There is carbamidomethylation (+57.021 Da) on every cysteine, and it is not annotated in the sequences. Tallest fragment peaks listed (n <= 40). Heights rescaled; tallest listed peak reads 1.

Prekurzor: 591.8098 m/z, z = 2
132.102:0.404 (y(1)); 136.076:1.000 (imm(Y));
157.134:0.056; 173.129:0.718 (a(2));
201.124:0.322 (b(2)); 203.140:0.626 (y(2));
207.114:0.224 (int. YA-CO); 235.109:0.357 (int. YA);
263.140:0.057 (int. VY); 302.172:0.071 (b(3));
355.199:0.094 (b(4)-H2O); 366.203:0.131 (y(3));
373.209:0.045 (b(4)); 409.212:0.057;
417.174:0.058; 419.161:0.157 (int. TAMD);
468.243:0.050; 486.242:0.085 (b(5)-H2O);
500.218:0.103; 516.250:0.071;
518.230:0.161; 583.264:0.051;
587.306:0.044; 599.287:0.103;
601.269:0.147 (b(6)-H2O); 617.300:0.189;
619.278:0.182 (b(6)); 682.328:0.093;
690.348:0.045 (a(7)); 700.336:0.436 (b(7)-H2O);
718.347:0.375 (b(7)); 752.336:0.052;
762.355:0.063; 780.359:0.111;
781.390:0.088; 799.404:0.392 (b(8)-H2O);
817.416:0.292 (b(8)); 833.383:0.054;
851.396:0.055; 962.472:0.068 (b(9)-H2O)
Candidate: TVTAMDVVYAL (secure)
Mods: none
Chemical formula: C53H87N11O17S
Precursor error: +4.1 ppm
Matched intensity: 81%
Bonds covered: 8 of 10
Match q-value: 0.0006
Specificity: one end was not made by the enzyme

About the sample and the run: Sample from Mus musculus. Recorded for this sample: strain: MIN6; material: small extracellular vesicles from beta cells. Protease for the digest: trypsin. Instrument: Orbitrap Fusion Lumos; fragmentation: HCD.